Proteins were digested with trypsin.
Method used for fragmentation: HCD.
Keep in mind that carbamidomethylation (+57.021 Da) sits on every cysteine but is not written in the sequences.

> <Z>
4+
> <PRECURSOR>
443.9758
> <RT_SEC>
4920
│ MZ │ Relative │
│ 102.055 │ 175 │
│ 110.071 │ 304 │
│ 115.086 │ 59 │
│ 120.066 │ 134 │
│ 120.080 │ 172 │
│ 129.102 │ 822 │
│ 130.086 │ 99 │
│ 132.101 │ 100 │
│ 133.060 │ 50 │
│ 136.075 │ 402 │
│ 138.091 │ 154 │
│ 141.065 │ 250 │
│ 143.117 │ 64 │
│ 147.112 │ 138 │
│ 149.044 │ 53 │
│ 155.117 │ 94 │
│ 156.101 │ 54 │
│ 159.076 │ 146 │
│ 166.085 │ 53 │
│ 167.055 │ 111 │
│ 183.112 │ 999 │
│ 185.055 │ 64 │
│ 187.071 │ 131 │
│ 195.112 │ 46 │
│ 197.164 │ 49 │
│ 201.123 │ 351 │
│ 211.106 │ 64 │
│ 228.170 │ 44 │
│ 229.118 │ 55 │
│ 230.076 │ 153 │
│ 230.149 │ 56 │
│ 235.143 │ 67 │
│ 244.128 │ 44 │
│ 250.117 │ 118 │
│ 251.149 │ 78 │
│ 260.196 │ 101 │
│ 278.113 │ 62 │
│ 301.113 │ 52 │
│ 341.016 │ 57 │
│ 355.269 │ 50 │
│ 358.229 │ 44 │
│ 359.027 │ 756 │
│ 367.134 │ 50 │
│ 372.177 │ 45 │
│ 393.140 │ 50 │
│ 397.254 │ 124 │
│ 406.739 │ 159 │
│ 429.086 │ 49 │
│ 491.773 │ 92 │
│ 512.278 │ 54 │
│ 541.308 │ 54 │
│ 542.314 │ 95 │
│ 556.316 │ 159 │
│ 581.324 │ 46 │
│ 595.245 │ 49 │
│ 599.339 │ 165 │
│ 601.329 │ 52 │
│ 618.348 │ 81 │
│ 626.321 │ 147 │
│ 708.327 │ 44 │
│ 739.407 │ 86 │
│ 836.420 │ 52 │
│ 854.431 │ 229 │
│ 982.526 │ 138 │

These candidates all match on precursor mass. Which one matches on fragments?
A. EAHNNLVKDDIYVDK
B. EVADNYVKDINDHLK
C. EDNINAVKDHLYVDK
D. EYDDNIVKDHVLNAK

B, which is EVADNYVKDINDHLK.

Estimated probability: 0.99
Annotated peaks: a1+ (102.055) | immonium H (110.071) | y1-H2O+ (129.102) | y1-NH3+ (130.086) | immonium Y (136.075) | y1+ (147.112) | a2+ (201.123) | b2-H2O+ (211.106) | b2+ (229.118) | y2+ (260.196) | int(ADN) (301.113) | int(NDH) (367.134) | int(DNY) (393.140) | y3+ (397.254) | y8++ (491.773) | y4+ (512.278) | y9++ (541.308) | y5+ (626.321) | y6+ (739.407) | y7-H2O+ (836.420) | y7+ (854.431) | y8+ (982.526)